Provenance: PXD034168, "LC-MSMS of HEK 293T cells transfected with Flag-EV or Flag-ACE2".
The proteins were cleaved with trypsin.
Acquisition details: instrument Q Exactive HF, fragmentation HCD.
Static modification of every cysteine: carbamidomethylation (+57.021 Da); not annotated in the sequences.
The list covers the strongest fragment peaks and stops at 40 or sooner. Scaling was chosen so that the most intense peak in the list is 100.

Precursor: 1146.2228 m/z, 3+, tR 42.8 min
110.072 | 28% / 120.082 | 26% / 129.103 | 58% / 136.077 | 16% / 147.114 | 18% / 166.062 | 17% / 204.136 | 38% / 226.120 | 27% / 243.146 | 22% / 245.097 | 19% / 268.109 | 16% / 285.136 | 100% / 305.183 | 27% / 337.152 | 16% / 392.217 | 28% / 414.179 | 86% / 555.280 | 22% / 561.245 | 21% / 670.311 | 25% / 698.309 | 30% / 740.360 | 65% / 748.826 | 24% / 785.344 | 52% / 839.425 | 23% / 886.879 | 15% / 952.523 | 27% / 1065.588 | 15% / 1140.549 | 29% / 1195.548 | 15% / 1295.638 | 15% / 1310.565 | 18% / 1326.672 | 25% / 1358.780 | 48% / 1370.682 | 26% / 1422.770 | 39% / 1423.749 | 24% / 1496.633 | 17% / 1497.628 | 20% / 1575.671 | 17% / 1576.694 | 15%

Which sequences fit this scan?
FHEFHSPALEDADFENKPM[+15.9949]ILLVGQYSTGK
Assignment confidence: secure

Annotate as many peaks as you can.
147.114,y1
204.136,y2
305.183,y3
392.217,y4
555.280,y5
740.360,y7
839.425,y8
952.523,y9
1065.588,y10
1422.770,y13
1326.672,y24++
285.136,b2
414.179,b3
561.245,b4
698.309,b5
785.344,b6
1195.548,b10
1310.565,b11
1496.633,b13
748.826,b13++
886.879,b15++
129.103,y1-H2O
1358.780,y13-CH4SO
670.311,a5
1140.549,parent-NH3+++
243.146,internal NK
245.097,internal PM[+15.9949]
110.072,imm. H
120.082,imm. F
136.077,imm. Y
1497.628,b13 M+1

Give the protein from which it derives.
EH domain-containing protein 4 (EHD4, Q9H223), residues 45 to 74.

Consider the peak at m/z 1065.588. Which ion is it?
The signal at m/z 1065.588 is annotated y10: the last 10 residues (LLVGQYSTGK), charge 1+.

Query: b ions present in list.
b2, b3, b4, b5, b6, b10, b11, b13 and b15.

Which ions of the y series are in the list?
y1, y2, y3, y4, y5, y7, y8, y9, y10, y13 and y24.